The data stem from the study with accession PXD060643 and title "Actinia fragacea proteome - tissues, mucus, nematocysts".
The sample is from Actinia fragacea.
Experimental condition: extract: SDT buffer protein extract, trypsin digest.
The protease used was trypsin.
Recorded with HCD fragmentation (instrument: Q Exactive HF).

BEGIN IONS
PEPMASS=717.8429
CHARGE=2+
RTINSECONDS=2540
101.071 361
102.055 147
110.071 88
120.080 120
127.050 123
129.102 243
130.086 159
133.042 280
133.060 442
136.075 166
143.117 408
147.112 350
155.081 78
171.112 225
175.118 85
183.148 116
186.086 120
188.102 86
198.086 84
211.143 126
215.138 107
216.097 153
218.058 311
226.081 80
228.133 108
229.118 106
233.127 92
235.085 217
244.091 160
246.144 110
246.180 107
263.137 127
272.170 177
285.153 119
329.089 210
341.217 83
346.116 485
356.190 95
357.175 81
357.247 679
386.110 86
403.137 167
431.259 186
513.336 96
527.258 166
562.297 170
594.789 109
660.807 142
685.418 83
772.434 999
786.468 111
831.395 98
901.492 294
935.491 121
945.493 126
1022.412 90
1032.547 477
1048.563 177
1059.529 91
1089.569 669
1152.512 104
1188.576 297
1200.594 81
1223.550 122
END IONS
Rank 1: C(+57.02)GQGPYPLMNAVK (99%)
Chemical formula: C62H99N17O18S2
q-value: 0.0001
Source protein: Acidic mammalian chitinase-like (LOC116307680, A0A6P8J1N3)
Location: 370-382
Precursor neutral mass: 1433.671 Da
Termini: one end was not made by the enzyme
Assignments: [(772.434, "y7"), (1089.569, "y10"), (346.116, "b3"), (1032.547, "y9"), (143.117, "int AV-CO"), (101.071, "immonium Q"), (147.112, "y1"), (218.058, "b2"), (133.042, "a1"), (129.102, "y1-H2O"), (171.112, "int AV"), (329.089, "b3-NH3"), (431.259, "y4"), (562.297, "y5"), (403.137, "b4"), (136.075, "immonium Y"), (527.258, "int PLMNA"), (130.086, "y1-NH3"), (211.143, "int PL"), (935.491, "y8"), (186.086, "int GQ"), (285.153, "int NAV"), (183.148, "int PL-CO"), (246.180, "y2"), (386.110, "b4-NH3"), (1200.594, "y11-NH3"), (155.081, "int GP")]